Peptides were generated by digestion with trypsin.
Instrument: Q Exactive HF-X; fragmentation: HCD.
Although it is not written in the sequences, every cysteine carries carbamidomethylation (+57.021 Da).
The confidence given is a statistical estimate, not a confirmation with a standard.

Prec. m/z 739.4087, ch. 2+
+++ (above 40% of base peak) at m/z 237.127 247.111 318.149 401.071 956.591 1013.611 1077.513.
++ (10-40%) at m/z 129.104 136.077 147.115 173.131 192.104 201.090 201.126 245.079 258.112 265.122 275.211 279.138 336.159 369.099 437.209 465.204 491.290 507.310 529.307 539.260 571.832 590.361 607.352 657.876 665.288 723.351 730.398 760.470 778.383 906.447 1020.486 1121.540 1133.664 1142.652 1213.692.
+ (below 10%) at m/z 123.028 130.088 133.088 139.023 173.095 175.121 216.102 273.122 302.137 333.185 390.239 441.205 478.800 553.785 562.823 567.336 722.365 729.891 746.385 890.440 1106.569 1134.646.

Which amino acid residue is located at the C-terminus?
Lysine, i.e. K.

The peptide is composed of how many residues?
Number of residues: 14.

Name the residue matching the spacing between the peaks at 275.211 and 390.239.
The distance between the peaks is 115.028, which fits the residue mass of aspartate (D), 115.027.

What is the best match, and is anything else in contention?
YTAEGPVGLVTDKK
Probability: 0.99

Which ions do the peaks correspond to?
- y1-18, 129.10
- y1-17, 130.09
- immonium Y, 136.08
- y1, 147.12
- internal TA, 173.10
- internal VT-28, 173.13
- internal AE, 201.09
- internal VT, 201.13
- a2, 237.13
- b2-18, 247.11
- internal AEG, 258.11
- b2, 265.12
- y2, 275.21
- internal TAE, 302.14
- b3-18, 318.15
- b3, 336.16
- y3, 390.24
- a4, 437.21
- b4, 465.20
- y9(2+), 478.80
- y4, 491.29
- y10(2+), 507.31
- y11-18(2+), 562.82
- y11(2+), 571.83
- y5, 590.36
- y12(2+), 607.35
- y13(2+), 657.88
- parent-18(2+), 730.40
- y7, 760.47
- y9, 956.59
- y10, 1013.61
- y11, 1142.65
- y12, 1213.69
Looks chimeric with: EDITNGAISMNGEK, charge 2, m/z 739.85; its peaks: b2 245.08, y7 778.38, y9 906.45, y10 1020.49, y11 1121.54